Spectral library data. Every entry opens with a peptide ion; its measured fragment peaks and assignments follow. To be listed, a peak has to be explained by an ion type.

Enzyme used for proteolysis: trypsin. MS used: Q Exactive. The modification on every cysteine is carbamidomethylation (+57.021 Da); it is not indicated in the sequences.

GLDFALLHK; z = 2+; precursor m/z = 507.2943
[843.470,10] y7
[728.445,11] y6
[581.378,12] y5
[510.340,7] y4
[447.224,7] internal LDFA
[397.255,10] y3
[334.140,11] internal DFA
[286.139,17] b3
[284.172,28] y2
[266.161,15] y2-H2O
[263.102,5] internal DF
[251.150,8] internal LH
[235.107,15] internal DF-CO
[171.113,30] b2
[147.112,10] y1
[143.118,100] a2
[130.085,9] y1-NH3
[120.081,37] Imm-F
[110.072,17] Imm-H
[86.097,90] Imm-L/I
[84.081,12] Imm-K-NH3
Match confidence: very strong, 99%

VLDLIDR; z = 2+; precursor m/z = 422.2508
[631.342,13] y5
[516.314,15] y4
[403.230,5] y3
[328.187,4] b3
[273.120,4] y2-NH3
[229.118,8] internal LD
[213.160,9] b2
[201.124,5] internal LD-CO
[185.165,47] a2
[175.119,30] y1
[158.093,3] y1-NH3
[86.097,100] Imm-L/I
[72.081,77] Imm-V
Match confidence: strong, 90%

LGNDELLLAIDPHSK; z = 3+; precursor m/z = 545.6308
[993.571,10] y9
[880.488,23] y8
[767.405,40] y7
[738.368,8] b7-NH3
[696.367,13] y6
[642.311,12] b6
[625.285,11] b6-NH3
[583.283,14] y5
[468.257,100] y4
[450.246,21] y4-H2O
[400.184,8] b4
[371.204,14] y3
[358.160,9] internal DEL
[129.102,21] y1-H2O
Match confidence: very strong, 99%

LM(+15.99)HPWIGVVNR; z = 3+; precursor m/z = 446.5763
[681.317,15] b5
[657.405,18] y6
[653.322,32] a5
[544.321,100] y5
[487.299,16] y4
[398.186,18] b3
[388.230,39] y3
[334.188,16] b3-CH4SO
[289.163,13] y2
[272.135,13] y2-NH3
[197.128,40] b2-CH4SO
[175.119,39] y1
Match confidence: very strong, 98%